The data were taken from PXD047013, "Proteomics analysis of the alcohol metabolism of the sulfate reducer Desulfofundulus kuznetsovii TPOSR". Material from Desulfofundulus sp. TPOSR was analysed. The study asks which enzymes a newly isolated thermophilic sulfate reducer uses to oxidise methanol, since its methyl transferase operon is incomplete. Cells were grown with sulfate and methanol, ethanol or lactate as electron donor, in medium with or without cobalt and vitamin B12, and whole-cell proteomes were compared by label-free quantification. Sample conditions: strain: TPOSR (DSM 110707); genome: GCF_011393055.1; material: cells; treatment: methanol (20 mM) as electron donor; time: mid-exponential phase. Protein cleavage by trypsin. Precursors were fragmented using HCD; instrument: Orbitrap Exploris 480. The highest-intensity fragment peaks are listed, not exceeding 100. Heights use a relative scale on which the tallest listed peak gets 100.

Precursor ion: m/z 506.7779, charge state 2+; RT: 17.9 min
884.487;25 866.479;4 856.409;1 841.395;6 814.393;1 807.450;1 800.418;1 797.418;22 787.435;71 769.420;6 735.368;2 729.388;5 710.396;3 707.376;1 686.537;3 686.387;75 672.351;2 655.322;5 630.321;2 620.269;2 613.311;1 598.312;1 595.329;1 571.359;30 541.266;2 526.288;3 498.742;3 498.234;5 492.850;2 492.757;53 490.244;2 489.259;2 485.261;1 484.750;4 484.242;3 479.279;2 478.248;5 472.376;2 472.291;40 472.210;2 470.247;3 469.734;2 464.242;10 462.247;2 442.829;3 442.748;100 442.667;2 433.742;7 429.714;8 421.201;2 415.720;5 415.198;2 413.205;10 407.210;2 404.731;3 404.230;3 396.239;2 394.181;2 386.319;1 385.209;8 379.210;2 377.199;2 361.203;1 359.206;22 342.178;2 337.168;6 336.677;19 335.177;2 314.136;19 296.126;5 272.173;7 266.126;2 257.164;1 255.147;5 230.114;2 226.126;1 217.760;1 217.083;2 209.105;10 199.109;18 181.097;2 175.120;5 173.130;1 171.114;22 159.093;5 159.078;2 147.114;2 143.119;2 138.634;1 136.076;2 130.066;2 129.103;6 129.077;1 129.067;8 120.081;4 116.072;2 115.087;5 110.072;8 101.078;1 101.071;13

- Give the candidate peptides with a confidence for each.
  GAPTDVLSPR, very strong, 99%

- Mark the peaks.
  175.120 -> y1 +R, 272.173 -> y2 +P, 359.206 -> y3 +S, 472.291 -> y4 +L, 571.359 -> y5 +V, 686.387 -> y6 +D, 787.435 -> y7 +T, 884.487 -> y8 +P, 442.748 -> y8 2+, 129.067 -> b2 +GA, 541.266 -> b6, 255.147 -> y2-NH3, 342.178 -> y3-NH3, 769.420 -> y7-H2O, 866.479 -> y8-H2O, 433.742 -> y8-H2O 2+, 101.071 -> a2, 171.114 -> PT-CO internal, 181.097 -> PT-H2O internal, 199.109 -> PT internal, 217.083 -> TD internal, 296.126 -> PTD-H2O internal, 314.136 -> PTD internal, 413.205 -> PTDV internal, 526.288 -> PTDVL internal

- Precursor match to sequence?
  Compared with the calculated m/z (506.7747), the error amounts to +6.3 ppm.